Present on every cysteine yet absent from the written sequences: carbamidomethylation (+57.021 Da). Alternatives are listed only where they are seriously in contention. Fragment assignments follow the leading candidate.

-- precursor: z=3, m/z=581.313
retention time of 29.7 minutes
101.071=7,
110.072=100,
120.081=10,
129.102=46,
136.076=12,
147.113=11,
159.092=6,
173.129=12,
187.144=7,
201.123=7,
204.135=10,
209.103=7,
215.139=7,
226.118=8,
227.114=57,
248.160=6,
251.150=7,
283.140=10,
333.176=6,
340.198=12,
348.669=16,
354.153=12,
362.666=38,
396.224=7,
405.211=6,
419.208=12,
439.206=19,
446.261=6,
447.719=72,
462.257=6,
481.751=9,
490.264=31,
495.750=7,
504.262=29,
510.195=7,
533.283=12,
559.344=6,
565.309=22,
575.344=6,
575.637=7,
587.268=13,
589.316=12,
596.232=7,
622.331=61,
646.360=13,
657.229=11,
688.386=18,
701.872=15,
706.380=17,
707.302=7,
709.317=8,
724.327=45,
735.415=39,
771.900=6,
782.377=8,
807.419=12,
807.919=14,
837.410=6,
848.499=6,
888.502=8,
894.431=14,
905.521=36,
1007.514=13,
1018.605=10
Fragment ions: 227.11: y2, 340.20: y3, 565.31: y5, 622.33: y6, 735.42: y7, 848.50: y8, 905.52: y9, 1018.61: y10, 771.90: y14²⁺, 807.42: y15²⁺, 587.27: b5, 724.33: b6, 362.67: b6²⁺, 837.41: b7, 419.21: b7²⁺, 894.43: b8, 447.72: b8²⁺, 1007.51: b9, 504.26: b9²⁺, 589.32: b11²⁺, 701.87: b13²⁺, 209.10: y2-H2O, 226.12: y4-NH3²⁺, 888.50: y9-NH3, 707.30: b6-NH3, 354.15: b6-NH3²⁺, 439.21: b8-NH3²⁺, 495.75: b9-NH3²⁺, 575.64: p-NH3³⁺, 251.15: internal-HL, 283.14: internal-GPQ, 396.22: internal-LGPQ, 101.07: immonium Q, 110.07: immonium H, 807.92: y15²⁺+i
First choice: KAEEEHLGILGPQLHA - secure
Elemental formula: C77H124N22O24 | Monoisotopic mass: 1740.9159 Da | Bonds covered: 11 of 15 | Observed mass: 1740.917 Da | Residues whose order the peaks leave open: P12-Q13, H15-A16

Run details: The sample derives from Homo sapiens. The sample: material: blood plasma. Fragmentation mode: HCD.